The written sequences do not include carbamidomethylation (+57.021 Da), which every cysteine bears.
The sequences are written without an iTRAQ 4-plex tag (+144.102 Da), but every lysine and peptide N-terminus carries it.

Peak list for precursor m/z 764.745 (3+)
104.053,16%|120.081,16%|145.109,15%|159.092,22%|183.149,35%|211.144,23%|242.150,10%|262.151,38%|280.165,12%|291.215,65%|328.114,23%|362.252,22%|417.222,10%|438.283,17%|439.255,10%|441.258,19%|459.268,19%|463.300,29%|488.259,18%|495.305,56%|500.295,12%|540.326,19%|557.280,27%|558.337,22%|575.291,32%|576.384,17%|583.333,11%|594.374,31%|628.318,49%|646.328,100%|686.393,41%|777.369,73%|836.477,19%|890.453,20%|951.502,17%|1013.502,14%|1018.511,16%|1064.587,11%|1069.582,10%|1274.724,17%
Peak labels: 291.215 -> y(1), 438.283 -> y(2), 495.305 -> y(3), 594.374 -> y(4), 836.477 -> y(6), 951.502 -> y(7), 1064.587 -> y(8), 1274.724 -> y(10), 417.222 -> b(4), 488.259 -> b(5), 575.291 -> b(6), 646.328 -> b(7), 777.369 -> b(8), 890.453 -> b(9), 1018.511 -> b(10), 557.280 -> b(6)-18, 628.318 -> b(7)-18, 183.149 -> internal-PL-28, 211.144 -> internal-PL, 242.150 -> internal-LQ, 439.255 -> internal-PLLD, 104.053 -> M immonium, 120.081 -> F immonium, 145.109 -> tag ion
Proposed sequence: AGGSASAMLQPLLDNQVGFK
How sure: 99%
Intensity explained: 68%
Cleavages seen: 14 of 19
Order not shown by the fragments: A1-S4, P11-L12, N15-Q16

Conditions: Organism of origin: Mus musculus. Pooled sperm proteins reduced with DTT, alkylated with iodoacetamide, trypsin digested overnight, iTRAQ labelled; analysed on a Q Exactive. Protease used: trypsin. What were the spectra measured on? Q Exactive.